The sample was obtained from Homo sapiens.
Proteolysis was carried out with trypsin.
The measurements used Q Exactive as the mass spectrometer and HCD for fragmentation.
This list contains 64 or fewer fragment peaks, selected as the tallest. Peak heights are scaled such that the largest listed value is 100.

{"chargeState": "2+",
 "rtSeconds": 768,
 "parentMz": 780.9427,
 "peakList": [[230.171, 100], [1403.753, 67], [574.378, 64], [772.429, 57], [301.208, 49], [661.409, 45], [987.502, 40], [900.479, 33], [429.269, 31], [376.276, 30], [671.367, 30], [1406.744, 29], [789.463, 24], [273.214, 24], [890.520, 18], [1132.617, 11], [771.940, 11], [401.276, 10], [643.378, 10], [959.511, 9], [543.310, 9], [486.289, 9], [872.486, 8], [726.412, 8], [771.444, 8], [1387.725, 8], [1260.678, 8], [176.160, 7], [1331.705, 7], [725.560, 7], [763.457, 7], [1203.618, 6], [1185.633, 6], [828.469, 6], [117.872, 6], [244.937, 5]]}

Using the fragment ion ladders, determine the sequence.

The precursor at m/z 780.9427, charge 2+, has a neutral mass of 1559.871 Da.

Reading from the C-terminal end, the y series starts at water plus a proton (19.018):
y1 376.276: +357.258 = K(+229.16)
y3 574.378: +198.102 = a mass that would fit P + T
y4 661.409: +87.031 = S
y5 789.463: +128.054 = Q
y6 890.520: +101.057 = T
y(n) 1132.617: +242.097 = a mass that would fit N + Q
y(n) 1260.678: +128.061 = Q
Beyond the last y ion, up to the whole peptide (MH+): 300.20 = A with the terminal +229.16

From the N-terminus, the b series, with one proton (1.007) as its origin:
b1 301.208: +300.201 = A with the terminal +229.16
b2 429.269: +128.061 = Q
b3 486.289: +57.020 = G
b4 543.310: +57.021 = G
b5 671.367: +128.057 = Q
b7 900.479: +229.112 = a mass that would fit Q + T
b8 987.502: +87.023 = S
From the end of the b ladder to the whole peptide (MH+, less water): 555.37 = residues left unassigned

Result: [+229.1629]-AQGGQTQS[gap 198.102]K[+229.1629], incomplete where a mass is shown.

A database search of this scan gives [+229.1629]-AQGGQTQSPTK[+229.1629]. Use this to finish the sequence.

Gap 198.102 -> PT (198.100)
Peptide mass: 1559.867 Da (calculated).

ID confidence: 0.99
Labelled peaks:
tag ion: 230.17
a1: 273.21
b1: 301.21
y1: 376.28
a2: 401.28
b2: 429.27
b3: 486.29
b4: 543.31
y3: 574.38
a5: 643.38
y4: 661.41
b5: 671.37
precursor-H2O^2: 771.94
y5: 789.46
a7: 872.49
y6: 890.52
b7: 900.48
a8: 959.51
b8: 987.50
y9: 1132.62
y10: 1260.68